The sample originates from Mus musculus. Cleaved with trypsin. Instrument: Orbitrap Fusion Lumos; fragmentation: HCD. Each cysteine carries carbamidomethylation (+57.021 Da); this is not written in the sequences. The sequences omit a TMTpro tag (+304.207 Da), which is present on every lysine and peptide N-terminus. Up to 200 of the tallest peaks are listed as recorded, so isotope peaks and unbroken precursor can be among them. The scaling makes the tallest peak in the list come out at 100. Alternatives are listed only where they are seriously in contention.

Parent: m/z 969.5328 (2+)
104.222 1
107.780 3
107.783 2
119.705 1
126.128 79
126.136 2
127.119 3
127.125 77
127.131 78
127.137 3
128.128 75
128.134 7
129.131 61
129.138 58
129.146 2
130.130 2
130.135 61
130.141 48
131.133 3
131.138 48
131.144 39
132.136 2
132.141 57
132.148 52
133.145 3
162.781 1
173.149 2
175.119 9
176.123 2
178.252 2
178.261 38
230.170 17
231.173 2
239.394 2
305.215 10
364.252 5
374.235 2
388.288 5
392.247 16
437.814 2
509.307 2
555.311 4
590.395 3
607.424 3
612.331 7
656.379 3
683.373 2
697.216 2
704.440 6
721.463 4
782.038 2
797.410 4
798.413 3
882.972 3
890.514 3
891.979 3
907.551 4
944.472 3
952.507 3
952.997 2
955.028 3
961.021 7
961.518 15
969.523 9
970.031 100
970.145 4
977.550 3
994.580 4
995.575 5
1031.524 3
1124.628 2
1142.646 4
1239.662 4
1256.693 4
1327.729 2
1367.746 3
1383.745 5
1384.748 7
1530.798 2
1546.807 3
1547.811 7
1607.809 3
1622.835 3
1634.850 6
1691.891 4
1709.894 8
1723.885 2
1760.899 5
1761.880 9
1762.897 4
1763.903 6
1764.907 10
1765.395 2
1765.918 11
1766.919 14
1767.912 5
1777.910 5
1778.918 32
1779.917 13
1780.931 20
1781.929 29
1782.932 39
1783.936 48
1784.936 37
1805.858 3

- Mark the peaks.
  126.128 [tag reporter]; 126.136 [tag reporter]; 127.119 [tag reporter]; 127.125 [tag reporter]; 127.131 [tag reporter]; 127.137 [tag reporter]; 128.128 [tag reporter]; 128.134 [tag reporter]; 129.131 [tag reporter]; 129.138 [tag reporter]; 129.146 [tag reporter]; 130.130 [tag reporter]; 130.135 [tag reporter]; 130.141 [tag reporter]; 131.133 [tag reporter]; 131.138 [tag reporter]; 131.144 [tag reporter]; 132.136 [tag reporter]; 132.141 [tag reporter]; 132.148 [tag reporter]; 133.145 [tag reporter]; 175.119 [y1]; 176.123 [y1 isotope]; 305.215 [whole tag]; 364.252 [a1]; 392.247 [b1]; 555.311 [b2]; 590.395 [y2-NH3]; 607.424 [y2]; 612.331 [b3]; 683.373 [b4]; 704.440 [y3-NH3]; 721.463 [y3]; 797.410 [b5]; 798.413 [b5 isotope]; 890.514 [y4-NH3]; 907.551 [y4]; 944.472 [b6]; 961.021 [precursor-NH3^2+]; 961.518 [precursor-NH3^2+ isotope]; 969.523 [precursor^2+]; 977.550 [y5-NH3]; 994.580 [y5]; 1031.524 [b7]; 1124.628 [y6-NH3]; 1383.745 [y9]; 1384.748 [y9 isotope]; 1546.807 [y10]

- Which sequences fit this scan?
  1) SYGANFSWNKR	almost certain, 99%